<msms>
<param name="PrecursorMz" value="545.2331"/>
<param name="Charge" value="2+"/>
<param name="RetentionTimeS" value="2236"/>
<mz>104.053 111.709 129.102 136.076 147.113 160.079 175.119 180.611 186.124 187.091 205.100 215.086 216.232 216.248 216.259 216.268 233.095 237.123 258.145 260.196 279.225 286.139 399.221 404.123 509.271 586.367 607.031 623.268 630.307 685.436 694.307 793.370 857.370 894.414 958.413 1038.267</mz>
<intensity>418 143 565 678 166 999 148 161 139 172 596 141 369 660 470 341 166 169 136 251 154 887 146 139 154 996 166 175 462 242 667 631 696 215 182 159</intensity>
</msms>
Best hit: MTYAEAM[+15.9949]EK (0.99)
Mass error: -0.2 ppm; Source protein: Aspartate--tRNA(Asp/Asn) ligase (aspS, B9L9Y6); Measured neutral mass: 1088.452 Da; Residues whose order the peaks leave open: E5-E8
Assignments: 857.370 y7, 136.076 imm. Y, 694.307 y6, 793.370 y7-64, 205.100 a2, 129.102 y1-18, 630.307 y6-64, 104.053 imm. M, 894.414 y8-64, 958.413 y8, 623.268 y5, 233.095 b2, 147.113 y1, 215.086 b2-18, 258.145 y2-18

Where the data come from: In terms of species, the sample is from Nautilia sp. PV-1. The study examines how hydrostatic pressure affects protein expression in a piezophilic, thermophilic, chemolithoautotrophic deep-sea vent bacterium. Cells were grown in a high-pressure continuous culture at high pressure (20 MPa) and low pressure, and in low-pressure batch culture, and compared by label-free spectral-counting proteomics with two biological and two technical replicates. Experimental condition: strain: PV-1; material: cells; genome: NZ_CP026530. Proteins were subjected to digestion with trypsin. For these measurements the instrument was Q Exactive HF.